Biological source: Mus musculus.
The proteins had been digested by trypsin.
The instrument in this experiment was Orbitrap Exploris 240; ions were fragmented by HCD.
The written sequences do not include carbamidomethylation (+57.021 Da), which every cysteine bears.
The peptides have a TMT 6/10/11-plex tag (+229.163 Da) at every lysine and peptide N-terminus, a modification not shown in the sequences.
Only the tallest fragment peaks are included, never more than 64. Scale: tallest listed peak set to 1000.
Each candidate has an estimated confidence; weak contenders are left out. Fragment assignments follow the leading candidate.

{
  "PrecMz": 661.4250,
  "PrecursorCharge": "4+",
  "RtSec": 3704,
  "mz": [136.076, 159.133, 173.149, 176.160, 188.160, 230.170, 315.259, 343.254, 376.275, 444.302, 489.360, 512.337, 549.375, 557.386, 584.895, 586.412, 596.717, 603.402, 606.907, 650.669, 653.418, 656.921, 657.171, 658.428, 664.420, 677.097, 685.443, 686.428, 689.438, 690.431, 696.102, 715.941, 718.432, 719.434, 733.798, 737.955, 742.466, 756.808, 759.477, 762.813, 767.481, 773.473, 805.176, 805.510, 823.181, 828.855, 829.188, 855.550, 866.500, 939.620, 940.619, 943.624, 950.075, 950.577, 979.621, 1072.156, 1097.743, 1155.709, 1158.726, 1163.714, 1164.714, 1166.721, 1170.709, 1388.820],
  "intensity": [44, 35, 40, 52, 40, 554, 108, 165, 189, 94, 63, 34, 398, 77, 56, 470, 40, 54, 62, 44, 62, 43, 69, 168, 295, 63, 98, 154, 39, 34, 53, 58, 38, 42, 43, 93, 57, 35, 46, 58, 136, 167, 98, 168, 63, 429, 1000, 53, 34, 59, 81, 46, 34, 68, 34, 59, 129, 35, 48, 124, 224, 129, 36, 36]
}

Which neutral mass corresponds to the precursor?
The neutral mass is 2641.671 Da, from (m/z − 1.00728) × 4.

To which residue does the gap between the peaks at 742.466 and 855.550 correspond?
Measured gap 113.084 versus residue mass 113.084: a match to leucine or isoleucine (L/I).

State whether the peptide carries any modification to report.
The answer is no.

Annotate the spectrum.
376.275: y1 +K; 489.360: y2 +L; 586.412: y3 +P; 1097.743: y6 +PGK; 549.375: y6++; 584.895: y7++ +A; 658.428: y8++ +F; 715.941: y9++ +D; 596.717: y10+++ +K; 979.621: y12++ +GL; 653.418: y12+++; 696.102: y13+++ +Q; 733.798: y14+++ +I; 767.481: y15+++ +T; 343.254: b1 +L; 444.302: b2 +T; 557.386: b3 +I; 685.443: b4 +Q; 742.466: b5 +G; 855.550: b6 +L; 606.907: b7++ +K; 664.420: b8++ +D; 737.955: b9++ +F; 773.473: b10++ +A; 686.428: b13+++ +PGK; 315.259: a1; 656.921: precursor-H2O++++; 657.171: precursor-NH3++++; 512.337: int(PGK); 230.170: cleaved tag

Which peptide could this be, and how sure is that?
LTIQGLKDFAPGKPLK [high, 99%]

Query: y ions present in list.
y1, y2, y3, y6, y7, y8, y9, y10, y12, y13, y14 and y15.

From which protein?
Aconitate hydratase, mitochondrial (Aco2, Q99KI0), residues 724 to 739.

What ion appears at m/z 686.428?
m/z 686.428 corresponds to b13+++, i.e. the first 13 residues (LTIQGLKDFAPGK), charge 3+.